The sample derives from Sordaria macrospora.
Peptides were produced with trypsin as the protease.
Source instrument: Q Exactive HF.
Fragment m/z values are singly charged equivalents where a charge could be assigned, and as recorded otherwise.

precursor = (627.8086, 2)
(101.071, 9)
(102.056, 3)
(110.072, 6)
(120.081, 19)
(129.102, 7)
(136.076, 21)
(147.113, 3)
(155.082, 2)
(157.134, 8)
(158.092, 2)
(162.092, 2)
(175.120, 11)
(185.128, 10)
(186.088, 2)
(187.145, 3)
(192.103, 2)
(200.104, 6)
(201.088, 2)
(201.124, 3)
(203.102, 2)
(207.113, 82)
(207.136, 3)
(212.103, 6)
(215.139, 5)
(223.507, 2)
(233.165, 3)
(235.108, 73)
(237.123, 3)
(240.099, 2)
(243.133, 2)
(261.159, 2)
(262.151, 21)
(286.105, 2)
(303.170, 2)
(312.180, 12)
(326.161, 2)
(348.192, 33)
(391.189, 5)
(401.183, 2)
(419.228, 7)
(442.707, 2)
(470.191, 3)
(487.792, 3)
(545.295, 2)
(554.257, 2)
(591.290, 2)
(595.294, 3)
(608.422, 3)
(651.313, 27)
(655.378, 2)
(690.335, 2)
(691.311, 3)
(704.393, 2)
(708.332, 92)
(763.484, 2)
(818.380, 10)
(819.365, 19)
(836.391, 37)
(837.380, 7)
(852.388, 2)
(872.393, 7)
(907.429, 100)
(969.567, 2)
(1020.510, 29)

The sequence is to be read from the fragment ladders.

In neutral form, the 2+ precursor at m/z 627.8086 has a mass of 1253.603 Da.

y series, read from the C-terminus, starting from water plus a proton (19.018):
y1 175.120: +156.102 = R
y2 262.151: +87.031 = S
y3 391.189: +129.038 = E
y4 554.257: +163.068 = Y
y5 651.313: +97.056 = P
y6 708.332: +57.019 = G
y7 836.391: +128.059 = Q
y8 907.429: +71.038 = A
y9 1020.510: +113.081 = L/I
Subtracting the last y ion from MH+: 234.10 = a gap that could be A + Y, or F + S, or H + P

Reading the b ions from the N-terminus, with a proton (1.007) as the start:
b2 235.108: +234.101 = a gap that could be A + Y, or F + S, or H + P
b3 348.192: +113.084 = L/I
b4 419.228: +71.036 = A

The steps fix [234.101 Da]LAQGPYESR, where a mass stands for residues that they leave open. L is written for L/I.

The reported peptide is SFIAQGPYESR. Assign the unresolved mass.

SF weighs 234.100, for the gap of 234.101.
Peptide mass: 1253.604 Da (calculated).

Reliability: 99%
Peaks accounted for:
immonium Q 101.071
immonium E 102.056
immonium F 120.081
immonium Y 136.076
internal GP 155.082
internal IA-CO 157.134
y1-NH3+ 158.092
y1+ 175.120
internal IA 185.128
internal QG 186.088
internal AQ 200.104
a2+ 207.113
internal FI-CO 233.165
b2+ 235.108
internal FI 261.159
y2+ 262.151
y5++ 326.161
b3+ 348.192
y3+ 391.189
b4+ 419.228
y4+ 554.257
y5+ 651.313
y6-NH3+ 691.311
y6+ 708.332
y7-H2O+ 818.380
y7-NH3+ 819.365
y7+ 836.391
y8+ 907.429
y9+ 1020.510